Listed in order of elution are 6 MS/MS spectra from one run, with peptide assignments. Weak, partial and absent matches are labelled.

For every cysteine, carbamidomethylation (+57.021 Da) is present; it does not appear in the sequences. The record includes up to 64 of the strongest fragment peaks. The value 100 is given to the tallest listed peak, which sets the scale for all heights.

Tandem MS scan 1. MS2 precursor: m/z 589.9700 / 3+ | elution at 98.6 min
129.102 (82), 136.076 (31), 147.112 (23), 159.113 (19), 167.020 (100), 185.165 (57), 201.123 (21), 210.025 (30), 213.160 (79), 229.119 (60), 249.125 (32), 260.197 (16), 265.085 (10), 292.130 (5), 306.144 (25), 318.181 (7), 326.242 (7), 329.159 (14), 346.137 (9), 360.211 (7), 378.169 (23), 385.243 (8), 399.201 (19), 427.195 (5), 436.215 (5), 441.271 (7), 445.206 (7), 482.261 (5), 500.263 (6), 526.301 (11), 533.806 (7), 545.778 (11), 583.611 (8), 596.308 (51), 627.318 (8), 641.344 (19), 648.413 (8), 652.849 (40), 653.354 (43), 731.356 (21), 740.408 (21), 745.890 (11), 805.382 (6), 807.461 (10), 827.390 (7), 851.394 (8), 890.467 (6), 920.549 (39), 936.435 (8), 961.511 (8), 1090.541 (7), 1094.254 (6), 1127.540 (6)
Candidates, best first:
* EFSVITEANKEMQLK as its M+1 isotope [0.99]
Matched intensity: 32%
Protein: HoloCentric chromosome binding Protein (hcp-1, O76447)
Species: Caenorhabditis elegans
Order not shown by the fragments: E1-F2, S3-V4, N9-Q13
Labelled peaks: {"129.102": "y1-H2O", "147.112": "y1", "249.125": "a2", "260.197": "y2", "346.137": "b3-H2O", "445.206": "b4-H2O", "545.778": "y9++", "596.308": "y10++", "652.849": "y11++", "653.354": "y11++ isotope", "745.890": "y13++", "890.467": "y7", "961.511": "y8", "1090.541": "y9"}

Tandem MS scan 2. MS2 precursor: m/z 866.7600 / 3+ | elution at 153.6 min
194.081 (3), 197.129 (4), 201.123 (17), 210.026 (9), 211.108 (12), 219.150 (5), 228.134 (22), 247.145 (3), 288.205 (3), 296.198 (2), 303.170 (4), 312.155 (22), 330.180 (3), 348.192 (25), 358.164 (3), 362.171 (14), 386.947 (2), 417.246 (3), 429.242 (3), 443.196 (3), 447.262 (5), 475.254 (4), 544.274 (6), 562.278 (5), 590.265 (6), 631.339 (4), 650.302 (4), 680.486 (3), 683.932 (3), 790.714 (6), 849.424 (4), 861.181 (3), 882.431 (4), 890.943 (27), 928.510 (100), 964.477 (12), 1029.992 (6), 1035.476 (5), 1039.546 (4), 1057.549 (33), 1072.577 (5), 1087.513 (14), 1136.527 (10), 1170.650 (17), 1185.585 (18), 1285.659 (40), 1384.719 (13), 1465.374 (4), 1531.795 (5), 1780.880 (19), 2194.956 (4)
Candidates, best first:
* VQPVDMFPQTNHMEWIIQLDR as its M+1 isotope [0.90]
Matched intensity: 29%
Protein: tRNA (uracil(54)-C(5))-methyltransferase (trm-2a, Q9N5L0)
Species: Caenorhabditis elegans
Order not shown by the fragments: V1-Q2, P3-V4, P8-M13, E14-R21
Labelled peaks: {"211.108": "b2-NH3", "228.134": "b2", "312.155": "internal PVD", "443.196": "internal PVDM", "590.265": "internal PVDMF", "790.714": "y19+++", "882.431": "y14-NH3++", "890.943": "y14++", "964.477": "y15++", "1029.992": "y16++", "1072.577": "y8", "1087.513": "y17++", "1780.880": "y14"}

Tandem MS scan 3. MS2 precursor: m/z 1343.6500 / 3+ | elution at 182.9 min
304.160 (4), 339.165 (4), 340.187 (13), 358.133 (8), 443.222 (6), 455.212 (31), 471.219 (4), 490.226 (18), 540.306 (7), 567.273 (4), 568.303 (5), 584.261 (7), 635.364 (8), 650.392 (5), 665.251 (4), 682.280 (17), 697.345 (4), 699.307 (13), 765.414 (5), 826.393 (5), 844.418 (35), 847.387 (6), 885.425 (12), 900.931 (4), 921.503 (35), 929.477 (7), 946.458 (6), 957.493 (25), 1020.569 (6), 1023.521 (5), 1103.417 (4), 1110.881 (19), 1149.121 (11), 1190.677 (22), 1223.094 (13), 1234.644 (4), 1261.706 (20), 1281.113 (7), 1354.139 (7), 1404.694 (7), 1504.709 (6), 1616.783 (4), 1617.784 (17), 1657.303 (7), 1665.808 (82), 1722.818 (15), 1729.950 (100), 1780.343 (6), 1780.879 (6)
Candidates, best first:
* DQGGINNPPESLVFDGENTWGIGANVVTSLVNKDGEER as its M+1 isotope [0.75]
* DQGGINNPPESLVFDGEN[Deamidated]TWGIGANVVTSLVNKDGEER [0.10]
* something unlisted [0.15]
Protein: Intermediate filament protein ifb-1 (ifb-1, Q19289)
Species: Caenorhabditis elegans
Labelled peaks for the leading candidate: {"304.160": "y2", "358.133": "b4", "443.222": "a5", "471.219": "b5", "490.226": "y4", "682.280": "b7-NH3", "699.307": "b7", "844.418": "y16++", "847.387": "y7", "929.477": "y18++", "946.458": "y8", "1223.094": "y23++", "1354.139": "y25++", "1616.783": "y30++"}

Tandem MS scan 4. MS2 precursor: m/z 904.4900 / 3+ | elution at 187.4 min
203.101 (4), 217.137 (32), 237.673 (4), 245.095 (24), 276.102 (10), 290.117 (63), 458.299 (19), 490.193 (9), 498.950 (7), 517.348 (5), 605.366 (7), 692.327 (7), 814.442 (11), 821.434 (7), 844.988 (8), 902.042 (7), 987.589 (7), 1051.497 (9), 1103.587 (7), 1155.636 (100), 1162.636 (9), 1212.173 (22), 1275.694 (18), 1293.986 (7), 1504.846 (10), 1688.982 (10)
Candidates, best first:
* SAMIN[Deamidated]GYTAIALTKLDILDTFPTIK [0.80]
* SAMINGYTAIALTKLDILDTFPTIK as its M+1 isotope [0.10]
Protein: Adenylosuccinate synthetase (adss-1, P91134)
Species: Caenorhabditis elegans
Labelled peaks for the leading candidate: {"290.117": "b3", "458.299": "y4", "605.366": "y5", "821.434": "y7", "844.988": "y15++", "987.589": "y18++", "1162.636": "y10", "1275.694": "y11", "1504.846": "y13", "1688.982": "y15"}

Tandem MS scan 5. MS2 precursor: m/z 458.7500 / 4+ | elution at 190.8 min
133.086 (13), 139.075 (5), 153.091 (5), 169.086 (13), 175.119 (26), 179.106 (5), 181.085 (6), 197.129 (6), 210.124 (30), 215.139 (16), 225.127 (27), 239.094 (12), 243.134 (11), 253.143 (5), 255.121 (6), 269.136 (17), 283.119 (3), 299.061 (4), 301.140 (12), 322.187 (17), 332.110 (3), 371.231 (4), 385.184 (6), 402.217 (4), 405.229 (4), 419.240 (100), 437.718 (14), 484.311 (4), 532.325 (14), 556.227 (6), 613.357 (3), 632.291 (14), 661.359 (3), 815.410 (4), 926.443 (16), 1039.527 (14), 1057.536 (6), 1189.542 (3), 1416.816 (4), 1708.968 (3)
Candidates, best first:
* ELSDELKELLELPFR as its M+1 isotope [0.99]
Matched intensity: 65%
Order not shown by the fragments: E1-L2, S3-K7, E8-L9
Labelled peaks: {"175.119": "y1", "210.124": "y3++", "215.139": "a2", "225.127": "b2-H2O", "243.134": "b2", "322.187": "y2", "332.110": "internal SDE", "371.231": "internal ELK", "402.217": "y3-NH3", "419.240": "y3", "484.311": "internal LKEL", "532.325": "y4", "556.227": "b5-H2O", "661.359": "y5", "815.410": "b7", "926.443": "b8-H2O", "1039.527": "b9-H2O", "1057.536": "b9"}

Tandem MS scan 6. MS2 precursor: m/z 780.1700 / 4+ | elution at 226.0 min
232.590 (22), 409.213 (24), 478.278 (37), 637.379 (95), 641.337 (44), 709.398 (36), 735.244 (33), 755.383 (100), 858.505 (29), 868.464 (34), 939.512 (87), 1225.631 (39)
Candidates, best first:
* AIASAAEIAGLN[Deamidated]LLQLLNDGSAAALNYGVFR [0.20]
* AIASAAEIAGLNLLQLLNDGSAAALNYGVFR as its M+1 isotope [0.20]
* AIASAAEIAGLNLLQLLN[Deamidated]DGSAAALNYGVFR [0.10]
* AIASAAEIAGLNLLQ[Deamidated]LLNDGSAAALNYGVFR [0.05]
* something unlisted [0.45]
Labelled peaks for the leading candidate: {"478.278": "y4", "641.337": "y5", "709.398": "b8-H2O", "755.383": "y6", "868.464": "y7", "939.512": "y8", "1225.631": "y12"}

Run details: Sample: Caenorhabditis elegans. About 4000 worms per sample lysed with a TissueLyser II, in-solution tryptic digestion, micro-SPE clean-up, LC-MS/MS on a Q Exactive. Enzymatic digestion was performed using trypsin. Mass spectrometer: Q Exactive.